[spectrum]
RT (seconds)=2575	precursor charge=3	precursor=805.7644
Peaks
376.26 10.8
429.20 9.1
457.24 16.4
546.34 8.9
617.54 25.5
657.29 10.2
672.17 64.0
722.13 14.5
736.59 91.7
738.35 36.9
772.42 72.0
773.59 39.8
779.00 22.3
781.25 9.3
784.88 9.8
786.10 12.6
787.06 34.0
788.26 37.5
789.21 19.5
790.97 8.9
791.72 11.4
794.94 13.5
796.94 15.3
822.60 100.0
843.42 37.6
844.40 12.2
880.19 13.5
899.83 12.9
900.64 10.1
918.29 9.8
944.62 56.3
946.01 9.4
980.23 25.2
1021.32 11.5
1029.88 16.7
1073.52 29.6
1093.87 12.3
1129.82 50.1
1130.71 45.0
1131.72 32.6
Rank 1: (tmt)-GAVAEDGDELRTEPEAK(ac)K(tmt), probability 0.99
Modified residues: a TMT 6/10/11-plex tag on the N-terminus, acetylation on K17 and a TMT 6/10/11-plex tag on K18 | Chemical formula: C97[13C]8H173N25[15N]2O37 | Calculated monoisotopic mass: 2414.2695 Da | Error: +0.8 ppm | Cleavages seen: 9 of 17 | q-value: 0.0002 | Protein: DNA repair nuclease/redox regulator APEX1 (APEX1, P27695) | Protein's organism: Homo sapiens | Observed mass: 2414.271 Da
Peak identities:
376.26	y1+
546.34	y2+
617.54	y3+
843.42	y5+
736.59	y10++
822.60	y12++
880.19	y13++
980.23	y15++
1029.88	y16++
457.24	b3+
657.29	b5+
772.42	b6+
787.06	b13++
899.83	b15++
429.20	a3+
672.17	y9++ or b11++
944.62	y14++ or b8+
1073.52	b9+ or y7+
773.59	b6+ iso1
844.40	y5+ iso1

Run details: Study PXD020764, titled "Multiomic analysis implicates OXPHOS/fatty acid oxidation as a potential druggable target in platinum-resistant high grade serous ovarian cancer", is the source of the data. Sample: Homo sapiens. The sample: material: cells; health: high grade serous ovarian cancer; extract: acetyl-lysine peptide enrichment (acetylome); multiplexed conditions: cell line pairs (platinum-sensitive and resistant), carboplatin 8 h, 24 h or vehicle, plus bridge channel. Digestion was done with trypsin. The mass spectrometer used was Orbitrap Fusion, with CID as the fragmentation method. Fragments were measured at unit resolution, so match them within 0.5 m/z.